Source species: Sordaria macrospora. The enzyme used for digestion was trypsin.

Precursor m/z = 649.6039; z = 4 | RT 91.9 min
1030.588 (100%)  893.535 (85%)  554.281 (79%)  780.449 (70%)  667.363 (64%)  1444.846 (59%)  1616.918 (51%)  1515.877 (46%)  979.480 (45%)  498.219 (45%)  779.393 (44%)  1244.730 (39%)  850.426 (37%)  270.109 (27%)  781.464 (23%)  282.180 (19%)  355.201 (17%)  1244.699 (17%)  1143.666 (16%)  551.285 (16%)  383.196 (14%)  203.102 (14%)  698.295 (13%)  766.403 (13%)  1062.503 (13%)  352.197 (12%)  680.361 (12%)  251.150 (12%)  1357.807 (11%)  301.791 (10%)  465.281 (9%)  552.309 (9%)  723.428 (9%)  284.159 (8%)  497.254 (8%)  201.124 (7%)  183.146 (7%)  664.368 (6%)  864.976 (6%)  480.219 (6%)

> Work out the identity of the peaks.
y(4) 497.254, y(5) +G 554.281, y(6) +L 667.363, y(7) +L 780.449, y(8) +L 893.535, y(9) +H 1030.588, y(10) +L 1143.666, y(11) +T 1244.730, y(12) +I 1357.807, y(13) +S 1444.846, y(14) +A 1515.877, y(15) +T 1616.918, b(3) +APL 282.180, b(6) +PGD 551.285, b(7) +I 664.368, b(8) +D 779.393, b(9) +A 850.426, b(10) +E 979.480, y(16)-NH3 2+ 864.976, b(11)-H2O 1062.503, internal-SI 201.124, internal-LH 251.150, internal-PGD 270.109, internal-TLH 352.197, internal-LPGD 383.196, internal-ITLH 465.281, internal-PGDID 498.219

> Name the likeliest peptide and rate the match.
APLPGDIDAETASITLHLLLGNAHR (confident, 98%)